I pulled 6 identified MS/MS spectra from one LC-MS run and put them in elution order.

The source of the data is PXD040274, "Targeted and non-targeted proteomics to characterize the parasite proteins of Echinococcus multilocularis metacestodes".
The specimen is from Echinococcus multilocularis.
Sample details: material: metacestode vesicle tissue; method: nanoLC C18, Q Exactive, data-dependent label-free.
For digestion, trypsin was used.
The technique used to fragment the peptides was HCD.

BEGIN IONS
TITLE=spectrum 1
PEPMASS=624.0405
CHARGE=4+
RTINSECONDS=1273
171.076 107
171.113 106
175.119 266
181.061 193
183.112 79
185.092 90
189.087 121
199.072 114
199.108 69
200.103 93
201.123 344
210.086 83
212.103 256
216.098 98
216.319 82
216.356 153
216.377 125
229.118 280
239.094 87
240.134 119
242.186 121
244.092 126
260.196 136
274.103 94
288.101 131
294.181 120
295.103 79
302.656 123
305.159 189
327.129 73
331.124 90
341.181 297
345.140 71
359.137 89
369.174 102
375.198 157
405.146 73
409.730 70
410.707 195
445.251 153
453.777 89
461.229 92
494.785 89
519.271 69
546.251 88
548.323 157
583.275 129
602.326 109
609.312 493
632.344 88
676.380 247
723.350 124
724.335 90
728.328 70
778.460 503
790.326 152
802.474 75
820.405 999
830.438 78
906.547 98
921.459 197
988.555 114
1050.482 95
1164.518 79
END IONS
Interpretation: ESGISDQKSPGGWNETPNPHAER - 0.90
Intensity explained: 39%
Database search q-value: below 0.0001
Protein's organism: Echinococcus multilocularis
Observed mass: 2492.133 Da
Peaks accounted for:
* 175.119 = y_1
* 189.087 = a_2
* 199.072 = b_2-18
* 212.103 = internal PGG
* 274.103 = b_3
* 305.159 = y_5^2
* 327.129 = internal NET-18
* 331.124 = internal SDQ
* 345.140 = internal NET
* 369.174 = b_4-18
* 375.198 = y_3
* 410.707 = y_7^2
* 461.229 = y_8^2
* 609.312 = y_5
* 723.350 = y_6
* 820.405 = y_7
* 921.459 = y_8
* 1050.482 = y_9

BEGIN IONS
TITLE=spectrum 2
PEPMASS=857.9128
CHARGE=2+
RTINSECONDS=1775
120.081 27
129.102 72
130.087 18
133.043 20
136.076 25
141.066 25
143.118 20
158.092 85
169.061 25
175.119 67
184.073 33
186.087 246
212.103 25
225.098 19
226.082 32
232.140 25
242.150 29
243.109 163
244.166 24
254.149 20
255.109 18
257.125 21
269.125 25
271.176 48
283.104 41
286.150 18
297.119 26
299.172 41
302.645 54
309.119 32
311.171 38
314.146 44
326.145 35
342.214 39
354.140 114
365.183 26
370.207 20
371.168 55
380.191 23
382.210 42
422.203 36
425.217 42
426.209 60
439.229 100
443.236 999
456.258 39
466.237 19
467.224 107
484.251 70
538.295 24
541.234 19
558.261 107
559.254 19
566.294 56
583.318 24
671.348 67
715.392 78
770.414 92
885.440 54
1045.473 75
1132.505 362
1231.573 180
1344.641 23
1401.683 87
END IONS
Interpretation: NAGAGLVSC[Carbamidomethyl]DVIDPNGR - 0.99
Intensity explained: 78%
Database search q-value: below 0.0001
Protein's organism: Echinococcus multilocularis
Observed mass: 1713.811 Da
Peaks accounted for:
* 133.043 = immonium C(cam)
* 158.092 = a_2
* 169.061 = b_2-17
* 175.119 = y_1
* 186.087 = b_2
* 212.103 = internal PN
* 225.098 = b_3-18
* 226.082 = b_3-17
* 232.140 = y_2
* 242.150 = internal AGL
* 243.109 = b_3
* 257.125 = internal AGAG
* 269.125 = internal PNG
* 286.150 = a_4
* 297.119 = b_4-17
* 299.172 = internal GAGL
* 314.146 = b_4
* 354.140 = b_5-17
* 371.168 = b_5
* 426.209 = y_4-17
* 443.236 = y_4
* 456.258 = a_6
* 466.237 = b_6-18
* 467.224 = b_6-17
* 484.251 = b_6
* 541.234 = y_5-17
* 558.261 = y_5
* 566.294 = b_7-17
* 583.318 = b_7
* 671.348 = y_6
* 770.414 = y_7
* 885.440 = y_8
* 1045.473 = y_9
* 1132.505 = y_10
* 1231.573 = y_11
* 1401.683 = y_13

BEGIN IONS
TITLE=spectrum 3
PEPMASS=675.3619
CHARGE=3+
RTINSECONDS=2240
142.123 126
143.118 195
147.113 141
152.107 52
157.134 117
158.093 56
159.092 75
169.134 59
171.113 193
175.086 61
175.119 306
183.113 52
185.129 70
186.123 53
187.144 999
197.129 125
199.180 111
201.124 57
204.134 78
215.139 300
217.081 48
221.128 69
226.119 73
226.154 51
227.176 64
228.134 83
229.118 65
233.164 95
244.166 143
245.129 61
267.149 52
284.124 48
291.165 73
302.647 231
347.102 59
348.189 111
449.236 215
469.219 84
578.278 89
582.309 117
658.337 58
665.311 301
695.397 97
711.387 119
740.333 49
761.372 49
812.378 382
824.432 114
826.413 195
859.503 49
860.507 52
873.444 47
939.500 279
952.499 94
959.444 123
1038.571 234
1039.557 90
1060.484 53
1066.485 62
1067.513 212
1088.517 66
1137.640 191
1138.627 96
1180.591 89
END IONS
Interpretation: LTLNADC[Carbamidomethyl]VVVLDNTALHR - 0.90
Intensity explained: 35%
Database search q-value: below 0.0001
Protein's organism: Echinococcus multilocularis
Observed mass: 2023.064 Da
Peaks accounted for:
* 158.093 = y_1-17
* 175.119 = y_1
* 187.144 = a_2
* 197.129 = b_2-18
* 215.139 = b_2
* 347.102 = internal ADC[Carbamidomethyl]
* 711.387 = y_6
* 826.413 = y_7
* 939.500 = y_8
* 1038.571 = y_9
* 1137.640 = y_10
Apparently also in the isolation window: VALDQEILMYR, 2+, precursor 675.86. Ions: b_2 171.113, y_3 469.219, y_4 582.309, y_6 824.432, y_8 1067.513

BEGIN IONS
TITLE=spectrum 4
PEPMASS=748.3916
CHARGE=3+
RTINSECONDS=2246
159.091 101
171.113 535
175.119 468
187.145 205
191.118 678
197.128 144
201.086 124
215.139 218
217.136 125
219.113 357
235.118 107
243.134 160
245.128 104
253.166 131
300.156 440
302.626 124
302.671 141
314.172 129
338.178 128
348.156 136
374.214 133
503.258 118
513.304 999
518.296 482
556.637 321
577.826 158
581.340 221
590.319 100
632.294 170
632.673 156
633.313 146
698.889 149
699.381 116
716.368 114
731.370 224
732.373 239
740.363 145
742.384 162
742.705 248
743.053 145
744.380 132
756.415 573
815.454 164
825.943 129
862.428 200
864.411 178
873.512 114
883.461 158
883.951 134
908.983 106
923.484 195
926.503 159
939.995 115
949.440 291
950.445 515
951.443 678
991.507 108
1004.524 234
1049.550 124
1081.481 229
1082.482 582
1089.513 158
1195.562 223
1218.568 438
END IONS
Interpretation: AFELDDRLEEIRPFLHSR - 0.90
Intensity explained: 35%
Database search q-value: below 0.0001
Protein's organism: Echinococcus multilocularis
Observed mass: 2242.153 Da
Peaks accounted for:
* 175.119 = y_1
* 191.118 = a_2
* 219.113 = b_2
* 348.156 = b_3
* 513.304 = y_8^2
* 577.826 = y_9^2
* 632.673 = y_15^3
* 698.889 = y_11^2
* 742.384 = precursor-18^3
* 744.380 = b_12^2
* 756.415 = y_6
* 825.943 = y_13-17^2
* 883.461 = y_14-17^2
* 939.995 = y_15-17^2
* 991.507 = b_16^2
* 1004.524 = y_16-17^2
* 1089.513 = b_9
* 1218.568 = b_10

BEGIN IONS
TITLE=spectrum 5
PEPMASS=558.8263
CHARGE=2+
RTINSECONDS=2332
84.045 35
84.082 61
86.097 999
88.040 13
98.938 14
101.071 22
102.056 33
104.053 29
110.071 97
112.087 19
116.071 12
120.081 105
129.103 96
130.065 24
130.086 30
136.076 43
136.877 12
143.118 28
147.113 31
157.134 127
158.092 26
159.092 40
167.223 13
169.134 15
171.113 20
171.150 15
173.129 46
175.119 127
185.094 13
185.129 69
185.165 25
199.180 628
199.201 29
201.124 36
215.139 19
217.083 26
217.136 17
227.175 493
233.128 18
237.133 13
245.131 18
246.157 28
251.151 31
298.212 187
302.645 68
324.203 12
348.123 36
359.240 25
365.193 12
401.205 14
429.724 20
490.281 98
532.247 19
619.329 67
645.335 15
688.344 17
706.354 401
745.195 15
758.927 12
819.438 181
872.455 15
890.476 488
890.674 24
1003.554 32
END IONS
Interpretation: LLAISEMLAR - 0.99
Intensity explained: 80%
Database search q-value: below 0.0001
Protein's organism: Echinococcus multilocularis
Observed mass: 1115.638 Da
Peaks accounted for:
* 84.045 = immonium E-18
* 86.097 = immonium L/I
* 102.056 = immonium E
* 104.053 = immonium M
* 112.087 = immonium R-17
* 157.134 = internal LA-28
* 158.092 = y_1-17
* 173.129 = internal IS-28
* 175.119 = y_1
* 185.129 = internal LA
* 199.180 = a_2
* 201.124 = internal IS
* 217.083 = internal SE
* 217.136 = internal ML-28
* 227.175 = b_2
* 245.131 = internal ML
* 246.157 = y_2
* 298.212 = b_3
* 348.123 = internal SEM
* 359.240 = y_3
* 401.205 = internal AISE
* 490.281 = y_4
* 619.329 = y_5
* 688.344 = y_6-18
* 706.354 = y_6
* 819.438 = y_7
* 890.476 = y_8
* 1003.554 = y_9

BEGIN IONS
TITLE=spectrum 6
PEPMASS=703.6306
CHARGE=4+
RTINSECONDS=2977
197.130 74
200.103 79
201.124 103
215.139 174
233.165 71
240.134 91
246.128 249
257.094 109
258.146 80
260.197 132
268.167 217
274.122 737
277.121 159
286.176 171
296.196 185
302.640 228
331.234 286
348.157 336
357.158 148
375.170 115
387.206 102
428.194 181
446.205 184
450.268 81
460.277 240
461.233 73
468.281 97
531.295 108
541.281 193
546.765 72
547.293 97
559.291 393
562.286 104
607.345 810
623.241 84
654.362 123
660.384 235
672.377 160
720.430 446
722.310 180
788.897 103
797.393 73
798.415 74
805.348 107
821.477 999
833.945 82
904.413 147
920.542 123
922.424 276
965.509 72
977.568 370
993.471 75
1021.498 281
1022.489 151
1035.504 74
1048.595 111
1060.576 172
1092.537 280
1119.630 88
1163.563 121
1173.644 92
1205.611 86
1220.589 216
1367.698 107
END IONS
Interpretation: IC[Carbamidomethyl]LTALPSGEDHVTVVAAGVTLFEALK - 0.99
Intensity explained: 64%
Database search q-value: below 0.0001
Observed mass: 2810.493 Da
Peaks accounted for:
* 197.130 = internal LT-18
* 200.103 = internal AAG
* 201.124 = internal VT
* 215.139 = internal LT
* 240.134 = internal GVT-18
* 246.128 = a_2
* 258.146 = internal GVT
* 260.197 = y_2
* 268.167 = internal LTA-18
* 274.122 = b_2
* 277.121 = internal FE
* 286.176 = internal LTA
* 331.234 = y_3
* 348.157 = internal FEA
* 357.158 = internal C[Carbamidomethyl]LT-18
* 375.170 = internal C[Carbamidomethyl]LT
* 387.206 = b_3
* 446.205 = internal C[Carbamidomethyl]LTA
* 460.277 = y_4
* 531.295 = a_5
* 541.281 = b_5-18
* 559.291 = b_5
* 607.345 = y_5
* 623.241 = internal PSGEDH
* 654.362 = b_6-18
* 672.377 = b_6
* 720.430 = y_6
* 797.393 = b_15^2
* 821.477 = y_7
* 920.542 = y_8
* 977.568 = y_9
* 1048.595 = y_10